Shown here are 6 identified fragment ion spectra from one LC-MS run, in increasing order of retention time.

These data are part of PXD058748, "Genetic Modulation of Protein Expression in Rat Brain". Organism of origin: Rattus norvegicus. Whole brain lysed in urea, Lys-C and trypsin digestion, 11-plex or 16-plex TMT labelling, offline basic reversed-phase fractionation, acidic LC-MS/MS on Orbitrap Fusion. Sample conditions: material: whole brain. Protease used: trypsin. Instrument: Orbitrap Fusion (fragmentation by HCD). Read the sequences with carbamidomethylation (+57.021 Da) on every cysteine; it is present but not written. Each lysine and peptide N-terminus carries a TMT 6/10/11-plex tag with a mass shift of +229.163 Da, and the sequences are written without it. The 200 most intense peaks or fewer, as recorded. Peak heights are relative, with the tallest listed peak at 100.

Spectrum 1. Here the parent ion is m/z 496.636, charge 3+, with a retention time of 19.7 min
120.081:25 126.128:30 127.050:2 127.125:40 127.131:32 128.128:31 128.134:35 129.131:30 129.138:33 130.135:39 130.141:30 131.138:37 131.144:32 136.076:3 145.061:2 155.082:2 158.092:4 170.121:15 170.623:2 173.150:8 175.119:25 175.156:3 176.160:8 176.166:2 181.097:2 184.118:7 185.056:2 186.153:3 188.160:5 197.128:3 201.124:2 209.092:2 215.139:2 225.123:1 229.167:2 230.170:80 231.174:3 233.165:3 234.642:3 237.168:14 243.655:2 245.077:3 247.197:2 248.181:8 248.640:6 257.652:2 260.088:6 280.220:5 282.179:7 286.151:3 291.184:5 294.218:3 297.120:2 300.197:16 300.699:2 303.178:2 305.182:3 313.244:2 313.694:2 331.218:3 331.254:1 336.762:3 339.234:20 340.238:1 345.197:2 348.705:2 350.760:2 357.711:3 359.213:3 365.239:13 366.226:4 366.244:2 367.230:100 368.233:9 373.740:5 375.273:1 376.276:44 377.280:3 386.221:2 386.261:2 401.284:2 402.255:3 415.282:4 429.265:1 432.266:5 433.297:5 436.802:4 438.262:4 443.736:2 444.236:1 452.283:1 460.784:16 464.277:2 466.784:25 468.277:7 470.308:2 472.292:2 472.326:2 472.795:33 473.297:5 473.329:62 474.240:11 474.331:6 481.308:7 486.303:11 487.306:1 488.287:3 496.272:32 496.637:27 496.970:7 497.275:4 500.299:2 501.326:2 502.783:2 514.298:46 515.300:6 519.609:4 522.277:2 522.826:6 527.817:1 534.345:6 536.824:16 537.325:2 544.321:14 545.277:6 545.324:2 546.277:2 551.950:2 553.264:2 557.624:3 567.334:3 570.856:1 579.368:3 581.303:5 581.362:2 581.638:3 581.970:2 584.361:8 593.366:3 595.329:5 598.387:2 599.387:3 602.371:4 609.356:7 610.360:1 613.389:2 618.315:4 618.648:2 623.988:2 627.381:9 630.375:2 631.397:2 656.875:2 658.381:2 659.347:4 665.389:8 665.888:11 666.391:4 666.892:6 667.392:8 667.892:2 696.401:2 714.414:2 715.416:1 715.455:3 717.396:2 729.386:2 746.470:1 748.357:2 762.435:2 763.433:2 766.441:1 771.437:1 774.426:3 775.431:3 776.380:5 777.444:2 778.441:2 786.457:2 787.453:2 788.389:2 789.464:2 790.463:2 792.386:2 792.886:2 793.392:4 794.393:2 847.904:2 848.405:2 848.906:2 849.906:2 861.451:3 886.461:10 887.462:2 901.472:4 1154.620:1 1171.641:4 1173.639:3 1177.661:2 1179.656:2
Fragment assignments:
- 175.119: y1
- 303.178: y2
- 544.321: y4
- 659.347: y5
- 788.389: y6
- 901.472: y7
- 294.218: b1++
- 350.760: b2++
- 415.282: b3++
- 472.795: b4++
- 536.824: b5++
- 593.366: b6++
- 158.092: y1-NH3
- 286.151: y2-NH3
- 464.277: b4-NH3++
- 527.817: b5-H2O++
- 584.361: b6-H2O++
- 496.637: precursor+++
- 230.170: cleaved tag
- 126.128: tag reporter
- 127.125: tag reporter
- 127.131: tag reporter
- 128.128: tag reporter
- 128.134: tag reporter
- 129.131: tag reporter
- 129.138: tag reporter
- 130.135: tag reporter
- 130.141: tag reporter
- 131.138: tag reporter
- 131.144: tag reporter
- 231.174: cleaved tag M+1
- 473.297: b4++ M+1
- 496.970: precursor+++ M+1
- 537.325: b5++ M+1
- 545.324: y4 M+1
Peptide: KLEDQLQR
Match probability: 0.90
Lower-ranked matches: none found
Formula: C59[13C]8H116N16[15N]2O19
Calculated mass: 1486.8873 Da
Explained intensity: 40%
Backbone bonds with an ion: 7 of 7
Taxon: Rattus norvegicus
Neutral mass: 1486.886 Da
Probable second peptide in the scan: HFISGDEPK, 3+, precursor 496.61. Ions: y1 376.276, y2 473.329, b2 514.298, y3 602.371, b3 627.381, b4 714.414, y4 717.396, b5 771.437, y6 861.451, b6 886.461

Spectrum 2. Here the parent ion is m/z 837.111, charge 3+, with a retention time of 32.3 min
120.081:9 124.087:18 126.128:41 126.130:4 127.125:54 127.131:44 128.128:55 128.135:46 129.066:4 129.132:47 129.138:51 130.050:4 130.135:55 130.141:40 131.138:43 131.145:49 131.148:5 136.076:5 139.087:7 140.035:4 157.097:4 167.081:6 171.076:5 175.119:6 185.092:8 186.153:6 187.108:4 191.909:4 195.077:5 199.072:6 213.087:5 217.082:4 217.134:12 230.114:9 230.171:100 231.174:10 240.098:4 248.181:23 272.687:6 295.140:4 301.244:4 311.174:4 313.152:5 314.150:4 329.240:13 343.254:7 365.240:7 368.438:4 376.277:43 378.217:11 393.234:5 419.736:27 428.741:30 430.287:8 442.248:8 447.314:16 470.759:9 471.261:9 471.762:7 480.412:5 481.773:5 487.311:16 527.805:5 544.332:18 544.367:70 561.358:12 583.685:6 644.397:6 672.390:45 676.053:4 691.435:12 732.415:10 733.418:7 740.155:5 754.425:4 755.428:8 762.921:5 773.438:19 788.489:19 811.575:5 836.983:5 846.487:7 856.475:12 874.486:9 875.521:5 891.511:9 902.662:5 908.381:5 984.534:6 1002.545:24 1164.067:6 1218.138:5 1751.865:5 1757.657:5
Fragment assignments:
- 376.277: y1
- 447.314: y2
- 544.367: y3
- 272.687: y3++
- 691.435: y4
- 788.489: y5
- 875.521: y6
- 329.240: b1
- 430.287: b2
- 487.311: b3
- 544.332: b4
- 672.390: b5
- 773.438: b6
- 874.486: b7
- 1002.545: b8
- 755.428: b6-H2O
- 856.475: b7-H2O
- 984.534: b8-H2O
- 301.244: a1
- 644.397: a5
- 846.487: a7
- 157.097: SP-CO internal
- 167.081: SP-H2O internal
- 185.092: SP internal
- 199.072: SE-H2O internal
- 217.082: SE internal
- 230.114: QT internal
- 120.081: F immonium
- 230.171: cleaved tag
- 126.128: tag reporter
- 126.130: tag reporter
- 127.125: tag reporter
- 127.131: tag reporter
- 128.128: tag reporter
- 128.135: tag reporter
- 129.132: tag reporter
- 129.138: tag reporter
- 130.135: tag reporter
- 130.141: tag reporter
- 131.138: tag reporter
- 131.145: tag reporter
- 131.148: tag reporter
- 231.174: cleaved tag M+1
Peptide: VTGGQTTQVETSSESPFPAK
Match probability: 0.99
Lower-ranked matches: none found
Formula: C103[13C]8H179N25[15N]2O38
Calculated mass: 2508.3113 Da
Explained intensity: 74%
Backbone bonds with an ion: 14 of 19
Taxon: Rattus norvegicus
Neutral mass: 2508.311 Da

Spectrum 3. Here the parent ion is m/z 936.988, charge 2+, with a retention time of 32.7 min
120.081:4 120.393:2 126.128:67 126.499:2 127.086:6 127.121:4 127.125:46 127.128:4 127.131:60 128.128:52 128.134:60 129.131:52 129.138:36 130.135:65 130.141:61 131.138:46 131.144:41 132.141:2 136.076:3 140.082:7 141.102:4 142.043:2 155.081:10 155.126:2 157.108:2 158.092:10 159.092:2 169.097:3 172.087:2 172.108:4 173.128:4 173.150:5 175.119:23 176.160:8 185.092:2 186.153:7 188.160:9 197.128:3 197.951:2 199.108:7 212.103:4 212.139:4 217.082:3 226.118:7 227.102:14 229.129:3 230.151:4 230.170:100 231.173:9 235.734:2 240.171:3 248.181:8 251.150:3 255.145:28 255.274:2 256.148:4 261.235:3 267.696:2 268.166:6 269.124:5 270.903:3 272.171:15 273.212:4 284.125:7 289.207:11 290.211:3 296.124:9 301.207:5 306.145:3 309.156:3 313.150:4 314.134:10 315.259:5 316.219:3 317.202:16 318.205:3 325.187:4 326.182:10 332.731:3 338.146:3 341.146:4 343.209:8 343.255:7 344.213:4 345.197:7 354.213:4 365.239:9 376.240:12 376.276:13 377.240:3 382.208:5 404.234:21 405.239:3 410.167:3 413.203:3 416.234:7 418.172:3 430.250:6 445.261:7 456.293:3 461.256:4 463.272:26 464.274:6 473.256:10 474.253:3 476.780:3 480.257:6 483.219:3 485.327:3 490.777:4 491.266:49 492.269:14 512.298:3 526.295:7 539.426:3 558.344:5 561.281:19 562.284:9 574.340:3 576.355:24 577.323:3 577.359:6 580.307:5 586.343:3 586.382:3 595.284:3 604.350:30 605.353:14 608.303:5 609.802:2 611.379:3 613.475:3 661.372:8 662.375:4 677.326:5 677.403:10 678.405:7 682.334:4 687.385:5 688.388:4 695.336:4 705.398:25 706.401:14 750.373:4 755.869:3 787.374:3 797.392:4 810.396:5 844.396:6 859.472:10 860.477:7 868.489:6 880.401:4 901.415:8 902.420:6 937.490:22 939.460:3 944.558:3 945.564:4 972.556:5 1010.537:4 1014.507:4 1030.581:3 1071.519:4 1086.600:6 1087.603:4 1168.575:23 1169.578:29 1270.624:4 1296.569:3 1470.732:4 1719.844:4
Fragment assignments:
- 175.119: y1
- 272.171: y2
- 343.209: y3
- 474.253: y4
- 561.281: y5
- 787.374: y7
- 844.396: y8
- 901.415: y9
- 1014.507: y10
- 1071.519: y11
- 1168.575: y12
- 317.202: b1
- 404.234: b2
- 491.266: b3
- 604.350: b4
- 705.398: b5
- 859.472: b7
- 972.556: b8
- 1086.600: b10
- 157.108: y1-H2O
- 158.092: y1-NH3
- 255.145: y2-NH3
- 326.182: y3-NH3
- 473.256: b3-H2O
- 586.343: b4-H2O
- 687.385: b5-H2O
- 289.207: a1
- 376.240: a2
- 463.272: a3
- 576.355: a4
- 677.403: a5
- 944.558: a8
- 127.086: PG-CO internal
- 141.102: AP-CO internal
- 155.081: PG internal
- 169.097: AP internal
- 199.108: TP internal
- 212.103: GGP internal
- 217.082: ES internal
- 227.102: PE internal
- 268.166: PGL internal
- 284.125: GPE internal
- 296.124: PES-H2O internal
- 314.134: PES internal
- 325.187: PGLG internal
- 341.146: GGPE internal
- 382.208: PGLGG internal
- 230.170: cleaved tag
- 126.128: tag reporter
- 127.121: tag reporter
- 127.125: tag reporter
- 127.128: tag reporter
- 127.131: tag reporter
- 128.128: tag reporter
- 128.134: tag reporter
- 129.131: tag reporter
- 129.138: tag reporter
- 130.135: tag reporter
- 130.141: tag reporter
- 131.138: tag reporter
- 131.144: tag reporter
- 132.141: tag reporter M+1
- 231.173: cleaved tag M+1
- 256.148: y2-NH3 M+1
- 290.211: a1 M+1
- 318.205: b1 M+1
- 344.213: y3 M+1
- 377.240: a2 M+1
- 405.239: b2 M+1
- 464.274: a3 M+1
- 492.269: b3 M+1
- 562.284: y5 M+1
- 577.359: a4 M+1
- 605.353: b4 M+1
- 678.405: a5 M+1
- 688.388: b5-H2O M+1
- 706.401: b5 M+1
- 860.477: b7 M+1
- 902.420: y9 M+1
- 1087.603: b10 M+1
- 1169.578: y12 M+1
Peptide: SSSLTPGLGGPESMAPR
Match probability: 0.99
Lower-ranked matches: none found
Formula: C76[13C]4H134N21[15N]O27S
Calculated mass: 1871.9614 Da
Explained intensity: 78%
Backbone bonds with an ion: 15 of 16
Taxon: Rattus norvegicus
Neutral mass: 1871.961 Da

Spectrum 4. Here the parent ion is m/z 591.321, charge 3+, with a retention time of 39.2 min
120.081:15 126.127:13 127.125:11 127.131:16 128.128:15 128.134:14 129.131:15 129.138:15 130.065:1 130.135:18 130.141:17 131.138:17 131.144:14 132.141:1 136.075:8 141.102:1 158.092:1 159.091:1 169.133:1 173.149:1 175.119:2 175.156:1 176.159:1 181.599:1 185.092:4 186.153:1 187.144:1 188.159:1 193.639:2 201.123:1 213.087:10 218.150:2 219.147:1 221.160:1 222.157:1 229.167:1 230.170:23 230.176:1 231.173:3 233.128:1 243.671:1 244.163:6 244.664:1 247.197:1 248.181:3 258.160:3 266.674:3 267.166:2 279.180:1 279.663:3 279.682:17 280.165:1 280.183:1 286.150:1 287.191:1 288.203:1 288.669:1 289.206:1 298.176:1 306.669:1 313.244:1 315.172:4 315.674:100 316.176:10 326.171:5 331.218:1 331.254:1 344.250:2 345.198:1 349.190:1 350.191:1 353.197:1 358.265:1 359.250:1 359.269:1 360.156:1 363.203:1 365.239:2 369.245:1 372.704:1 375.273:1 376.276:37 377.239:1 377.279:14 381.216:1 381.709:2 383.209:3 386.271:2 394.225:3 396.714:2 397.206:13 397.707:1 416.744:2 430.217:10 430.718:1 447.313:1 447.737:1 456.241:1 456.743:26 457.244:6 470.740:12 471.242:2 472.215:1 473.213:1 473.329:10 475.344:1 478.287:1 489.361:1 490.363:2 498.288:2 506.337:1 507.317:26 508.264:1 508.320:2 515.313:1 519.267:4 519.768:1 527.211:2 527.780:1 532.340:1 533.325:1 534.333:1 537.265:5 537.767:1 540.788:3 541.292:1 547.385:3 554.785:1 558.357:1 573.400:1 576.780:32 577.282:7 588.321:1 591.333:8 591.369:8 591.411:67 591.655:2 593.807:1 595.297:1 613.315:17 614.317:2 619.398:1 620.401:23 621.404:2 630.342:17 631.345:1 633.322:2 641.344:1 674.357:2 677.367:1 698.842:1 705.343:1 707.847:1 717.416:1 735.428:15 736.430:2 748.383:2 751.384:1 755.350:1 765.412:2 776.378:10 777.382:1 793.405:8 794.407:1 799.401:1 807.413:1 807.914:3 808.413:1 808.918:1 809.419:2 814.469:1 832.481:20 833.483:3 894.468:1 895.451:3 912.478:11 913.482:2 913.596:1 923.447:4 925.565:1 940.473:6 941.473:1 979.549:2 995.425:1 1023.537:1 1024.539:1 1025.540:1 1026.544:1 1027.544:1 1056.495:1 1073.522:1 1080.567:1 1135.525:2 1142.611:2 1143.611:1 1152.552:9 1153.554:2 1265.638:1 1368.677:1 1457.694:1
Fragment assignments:
- 376.276: y1
- 507.317: y2
- 620.401: y3
- 735.428: y4
- 832.481: y5
- 416.744: y5++
- 979.549: y6
- 1142.611: y7
- 386.271: b1
- 193.639: b1++
- 515.313: b2
- 258.160: b2++
- 630.342: b3
- 315.674: b3++
- 793.405: b4
- 397.206: b4++
- 940.473: b5
- 470.740: b5++
- 519.267: b6++
- 1152.552: b7
- 576.780: b7++
- 1265.638: b8
- 633.322: b8++
- 698.842: b9++
- 358.265: y1-H2O
- 359.250: y1-NH3
- 717.416: y4-H2O
- 814.469: y5-H2O
- 1368.677: y9-H2O
- 498.288: b2-NH3
- 613.315: b3-NH3
- 306.669: b3-H2O++
- 776.378: b4-NH3
- 923.447: b5-NH3
- 1135.525: b7-NH3
- 765.412: a4
- 912.478: a5
- 185.092: PD-CO internal
- 213.087: PD internal
- 326.171: PDL internal
- 360.156: FPD internal
- 120.081: F immonium
- 136.075: Y immonium
- 230.170: cleaved tag
- 126.127: tag reporter
- 127.125: tag reporter
- 127.131: tag reporter
- 128.128: tag reporter
- 128.134: tag reporter
- 129.131: tag reporter
- 129.138: tag reporter
- 130.135: tag reporter
- 130.141: tag reporter
- 131.138: tag reporter
- 131.144: tag reporter
- 132.141: tag reporter M+1
- 231.173: cleaved tag M+1
- 316.176: b3++ M+1
- 377.279: y1 M+1
- 397.707: b4++ M+1
- 471.242: b5++ M+1
- 508.320: y2 M+1
- 519.768: b6++ M+1
- 577.282: b7++ M+1
- 614.317: b3-NH3 M+1
- 621.404: y3 M+1
- 631.345: b3 M+1
- 736.430: y4 M+1
- 777.382: b4-NH3 M+1
- 794.407: b4 M+1
- 833.483: y5 M+1
- 913.482: a5 M+1
- 941.473: b5 M+1
- 1143.611: y7 M+1
- 1153.554: b7 M+1
Peptide: REDYFPDLMK
Match probability: 0.99
Lower-ranked matches: none found
Formula: C75[13C]8H128N16[15N]2O22S
Calculated mass: 1770.9380 Da
Explained intensity: 69%
Backbone bonds with an ion: 9 of 9
Taxon: Rattus norvegicus
Neutral mass: 1770.941 Da

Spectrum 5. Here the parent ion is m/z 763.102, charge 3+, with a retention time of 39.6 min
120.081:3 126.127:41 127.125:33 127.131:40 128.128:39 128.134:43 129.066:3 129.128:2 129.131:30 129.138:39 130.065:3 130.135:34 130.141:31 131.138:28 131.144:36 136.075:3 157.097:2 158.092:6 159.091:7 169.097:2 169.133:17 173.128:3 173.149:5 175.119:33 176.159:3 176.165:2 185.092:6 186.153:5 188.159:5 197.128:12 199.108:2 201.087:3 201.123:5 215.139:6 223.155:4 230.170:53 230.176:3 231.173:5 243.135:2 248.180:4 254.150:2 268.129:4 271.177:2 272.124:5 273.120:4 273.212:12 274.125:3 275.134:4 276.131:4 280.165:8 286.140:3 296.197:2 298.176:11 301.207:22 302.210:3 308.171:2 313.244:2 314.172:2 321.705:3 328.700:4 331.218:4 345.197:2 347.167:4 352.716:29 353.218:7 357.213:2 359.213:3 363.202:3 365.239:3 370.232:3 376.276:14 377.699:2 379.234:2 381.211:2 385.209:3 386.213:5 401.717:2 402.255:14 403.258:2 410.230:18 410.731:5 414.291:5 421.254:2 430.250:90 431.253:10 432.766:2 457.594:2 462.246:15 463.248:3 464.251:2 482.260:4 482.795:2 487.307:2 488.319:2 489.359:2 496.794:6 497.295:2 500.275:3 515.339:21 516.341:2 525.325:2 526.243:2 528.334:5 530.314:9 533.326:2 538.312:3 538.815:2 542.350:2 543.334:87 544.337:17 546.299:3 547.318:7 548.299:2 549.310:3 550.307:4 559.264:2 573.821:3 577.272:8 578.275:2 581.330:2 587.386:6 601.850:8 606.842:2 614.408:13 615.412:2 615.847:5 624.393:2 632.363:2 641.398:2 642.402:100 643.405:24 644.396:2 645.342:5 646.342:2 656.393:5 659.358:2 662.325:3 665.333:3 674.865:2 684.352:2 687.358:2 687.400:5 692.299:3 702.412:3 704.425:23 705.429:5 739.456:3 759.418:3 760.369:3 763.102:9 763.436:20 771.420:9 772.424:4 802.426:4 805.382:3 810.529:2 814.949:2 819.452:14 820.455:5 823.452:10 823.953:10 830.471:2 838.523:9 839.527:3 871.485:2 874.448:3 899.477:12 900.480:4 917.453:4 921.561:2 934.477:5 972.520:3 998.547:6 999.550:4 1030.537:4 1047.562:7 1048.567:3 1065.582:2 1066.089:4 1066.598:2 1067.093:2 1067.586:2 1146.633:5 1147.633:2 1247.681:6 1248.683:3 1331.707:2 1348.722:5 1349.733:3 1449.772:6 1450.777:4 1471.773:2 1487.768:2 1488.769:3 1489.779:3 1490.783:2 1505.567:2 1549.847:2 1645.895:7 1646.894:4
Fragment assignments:
- 175.119: y1
- 347.167: y3
- 704.425: y4
- 352.716: y4++
- 819.452: y5
- 410.230: y5++
- 934.477: y6
- 1047.562: y7
- 1146.633: y8
- 573.821: y8++
- 1247.681: y9
- 1348.722: y10
- 674.865: y10++
- 1449.772: y11
- 1645.895: y13
- 823.452: y13++
- 301.207: b1
- 430.250: b2
- 543.334: b3
- 642.402: b4
- 739.456: b5
- 838.523: b6
- 158.092: y1-NH3
- 273.120: y2-NH3
- 687.400: y4-NH3
- 802.426: y5-NH3
- 401.717: y5-NH3++
- 917.453: y6-NH3
- 1030.537: y7-NH3
- 1331.707: y10-NH3
- 525.325: b3-H2O
- 624.393: b4-H2O
- 921.561: b7-H2O
- 273.212: a1
- 402.255: a2
- 515.339: a3
- 614.408: a4
- 810.529: a6
- 763.102: precursor+++
- 169.133: VP-CO internal
- 173.128: VT-CO internal
- 197.128: VP internal
- 201.123: VT internal
- 215.139: EI-CO internal
- 243.135: EI internal
- 280.165: PVT-H2O internal
- 296.197: VPV internal
- 298.176: PVT internal
- 500.275: PVTTT internal
- 530.314: DKG internal
- 645.342: DDKG internal
- 230.170: cleaved tag
- 126.127: tag reporter
- 127.125: tag reporter
- 127.131: tag reporter
- 128.128: tag reporter
- 128.134: tag reporter
- 129.128: tag reporter
- 129.131: tag reporter
- 129.138: tag reporter
- 130.135: tag reporter
- 130.141: tag reporter
- 131.138: tag reporter
- 131.144: tag reporter
- 231.173: cleaved tag M+1
- 302.210: b1 M+1
- 353.218: y4++ M+1
- 403.258: a2 M+1
- 410.731: y5++ M+1
- 431.253: b2 M+1
- 516.341: a3 M+1
- 544.337: b3 M+1
- 615.412: a4 M+1
- 643.405: b4 M+1
- 646.342: DDKG internal M+1
- 705.429: y4 M+1
- 763.436: precursor+++ M+1
- 820.455: y5 M+1
- 823.953: y13++ M+1
- 839.527: b6 M+1
- 1048.567: y7 M+1
- 1147.633: y8 M+1
- 1248.683: y9 M+1
- 1349.733: y10 M+1
- 1450.777: y11 M+1
- 1646.894: y13 M+1
Peptide: AEIVPVTTTVLDDKGDR
Match probability: 0.99
Lower-ranked matches: none found
Formula: C94[13C]8H173N23[15N]2O33
Calculated mass: 2286.2837 Da
Explained intensity: 76%
Backbone bonds with an ion: 15 of 16
Neutral mass: 2286.284 Da

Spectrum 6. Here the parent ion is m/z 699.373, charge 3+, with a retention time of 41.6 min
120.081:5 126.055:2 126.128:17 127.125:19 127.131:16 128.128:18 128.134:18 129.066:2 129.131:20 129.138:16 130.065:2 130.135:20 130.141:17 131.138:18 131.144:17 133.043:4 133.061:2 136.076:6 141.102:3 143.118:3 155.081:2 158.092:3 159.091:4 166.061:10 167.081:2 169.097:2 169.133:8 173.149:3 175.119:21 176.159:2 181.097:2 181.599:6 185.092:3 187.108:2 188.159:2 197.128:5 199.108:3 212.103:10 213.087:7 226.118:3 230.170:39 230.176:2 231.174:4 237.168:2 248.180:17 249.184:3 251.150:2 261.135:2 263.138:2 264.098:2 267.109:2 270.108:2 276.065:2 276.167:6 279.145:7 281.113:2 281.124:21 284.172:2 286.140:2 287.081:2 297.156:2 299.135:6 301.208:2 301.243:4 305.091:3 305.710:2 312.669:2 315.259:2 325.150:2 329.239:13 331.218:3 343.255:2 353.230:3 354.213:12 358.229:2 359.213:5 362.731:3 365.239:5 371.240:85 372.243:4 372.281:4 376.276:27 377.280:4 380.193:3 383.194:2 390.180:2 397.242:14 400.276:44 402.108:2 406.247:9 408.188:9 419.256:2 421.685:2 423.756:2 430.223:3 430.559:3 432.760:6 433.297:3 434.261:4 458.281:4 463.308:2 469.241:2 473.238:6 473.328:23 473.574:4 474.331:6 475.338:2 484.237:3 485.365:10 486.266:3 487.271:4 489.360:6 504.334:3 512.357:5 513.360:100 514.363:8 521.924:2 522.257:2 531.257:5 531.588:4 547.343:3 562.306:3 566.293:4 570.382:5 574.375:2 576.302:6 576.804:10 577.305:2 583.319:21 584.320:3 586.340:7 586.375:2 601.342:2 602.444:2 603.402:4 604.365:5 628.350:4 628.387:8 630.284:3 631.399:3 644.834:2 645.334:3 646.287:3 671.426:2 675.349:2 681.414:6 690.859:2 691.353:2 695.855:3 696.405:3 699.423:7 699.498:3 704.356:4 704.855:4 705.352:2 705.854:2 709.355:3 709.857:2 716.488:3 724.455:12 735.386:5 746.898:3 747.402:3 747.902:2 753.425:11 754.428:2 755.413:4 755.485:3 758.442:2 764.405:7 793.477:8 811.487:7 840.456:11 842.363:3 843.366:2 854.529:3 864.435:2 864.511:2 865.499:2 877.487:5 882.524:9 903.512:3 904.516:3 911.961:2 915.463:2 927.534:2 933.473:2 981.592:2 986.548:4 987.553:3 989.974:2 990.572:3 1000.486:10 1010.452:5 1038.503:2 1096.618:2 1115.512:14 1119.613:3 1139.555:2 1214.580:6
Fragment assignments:
- 175.119: y1
- 371.240: y3
- 486.266: y4
- 583.319: y5
- 696.405: y6
- 753.425: y7
- 840.456: y8
- 1000.486: y9
- 1115.512: y10
- 1214.580: y11
- 329.239: b1
- 400.276: b2
- 513.360: b3
- 724.455: b5
- 811.487: b6
- 882.524: b7
- 981.592: b8
- 1096.618: b9
- 158.092: y1-NH3
- 353.230: y3-H2O
- 354.213: y3-NH3
- 469.241: y4-NH3
- 566.293: y5-NH3
- 793.477: b6-H2O
- 864.511: b7-H2O
- 865.499: b7-NH3
- 301.243: a1
- 372.281: a2
- 485.365: a3
- 854.529: a7
- 169.133: PV-CO internal
- 185.092: PD-CO internal
- 197.128: PV internal
- 212.103: PN internal
- 213.087: PD internal
- 276.065: DC internal
- 281.124: PNS-H2O internal
- 286.140: AVD internal
- 287.081: CSG-H2O internal
- 299.135: PNS internal
- 305.091: CSG internal
- 383.194: GLPD internal
- 133.043: C(cam) immonium
- 230.170: cleaved tag
- 126.128: tag reporter
- 127.125: tag reporter
- 127.131: tag reporter
- 128.128: tag reporter
- 128.134: tag reporter
- 129.131: tag reporter
- 129.138: tag reporter
- 130.135: tag reporter
- 130.141: tag reporter
- 131.138: tag reporter
- 131.144: tag reporter
- 231.174: cleaved tag M+1
- 372.243: y3 M+1
- 514.363: b3 M+1
- 584.320: y5 M+1
- 754.428: y7 M+1
Peptide: VAIPNSAVDCSGLPDPVR
Match probability: 0.99
Lower-ranked matches: none found
Formula: C87[13C]4H151N24[15N]O29S
Calculated mass: 2095.0935 Da
Explained intensity: 59%
Backbone bonds with an ion: 15 of 17
Taxon: Rattus norvegicus
Neutral mass: 2095.097 Da